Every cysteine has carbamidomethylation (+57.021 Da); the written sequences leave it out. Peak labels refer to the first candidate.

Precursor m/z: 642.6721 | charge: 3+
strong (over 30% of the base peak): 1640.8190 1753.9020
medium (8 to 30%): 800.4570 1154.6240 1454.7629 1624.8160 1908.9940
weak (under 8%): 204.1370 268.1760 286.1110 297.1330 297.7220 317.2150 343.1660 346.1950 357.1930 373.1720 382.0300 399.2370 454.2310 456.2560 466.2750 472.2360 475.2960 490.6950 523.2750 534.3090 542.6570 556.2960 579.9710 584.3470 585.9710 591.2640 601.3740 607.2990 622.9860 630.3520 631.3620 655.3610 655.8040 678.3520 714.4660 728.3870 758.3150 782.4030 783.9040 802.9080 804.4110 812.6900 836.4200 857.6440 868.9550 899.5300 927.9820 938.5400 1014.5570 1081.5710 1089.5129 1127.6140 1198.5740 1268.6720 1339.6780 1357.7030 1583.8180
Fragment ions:
y2 +GK	204.14
y3 +L	317.22
y5 +RQ	601.37
y6 +L	714.47
y8 +HS	938.54
y9 2+ +E	534.31
y10 +S	1154.62
y11 +N	1268.67
y12 2+ +S	678.35
y13 +V	1454.76
y14 +E	1583.82
y15 +G	1640.82
y16 +L	1753.90
y17 2+ +T	927.98
b5	472.24
y5-NH3	584.35
y14-NH3 2+	783.90
y16-NH3 2+	868.96
b5-H2O	454.23
GEVS internal	373.17
Best hit: ATLGEVSNSEHSLRQLGK - confident
Elemental formula: C80H136N26O29; Mass error: -1.1 ppm; Intensity explained: 59%; Backbone bonds with an ion: 14 of 17; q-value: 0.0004; Observed mass: 1924.994 Da; Stretches of unproven order: H11-S12, R14-Q15, G17-K18

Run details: Digestion of the proteins employed trypsin. Acquisition instrument: timsTOF Pro.